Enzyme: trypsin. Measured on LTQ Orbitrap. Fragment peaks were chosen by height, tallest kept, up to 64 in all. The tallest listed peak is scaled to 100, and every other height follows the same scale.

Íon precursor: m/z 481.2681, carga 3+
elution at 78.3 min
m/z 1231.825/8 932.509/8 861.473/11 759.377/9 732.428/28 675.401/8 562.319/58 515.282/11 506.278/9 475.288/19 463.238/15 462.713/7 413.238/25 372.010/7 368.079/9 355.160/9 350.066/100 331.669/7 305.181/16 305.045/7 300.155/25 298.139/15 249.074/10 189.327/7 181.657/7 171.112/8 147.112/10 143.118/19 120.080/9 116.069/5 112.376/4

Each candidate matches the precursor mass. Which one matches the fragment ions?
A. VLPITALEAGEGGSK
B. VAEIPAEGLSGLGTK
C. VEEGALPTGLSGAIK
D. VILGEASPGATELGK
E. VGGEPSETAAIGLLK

Answer: B

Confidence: 99%
Peak assignments: y2-NH3²⁺ (116.069) | a2 (143.118) | y1 (147.112) | b2 (171.112) | internal-PAE (298.139) | b3 (300.155) | y3 (305.181) | internal-PAEG (355.160) | b4 (413.238) | y5 (475.288) | y11-H2O²⁺ (506.278) | y11²⁺ (515.282) | y6 (562.319) | y7 (675.401) | y8 (732.428) | y9 (861.473) | y10 (932.509)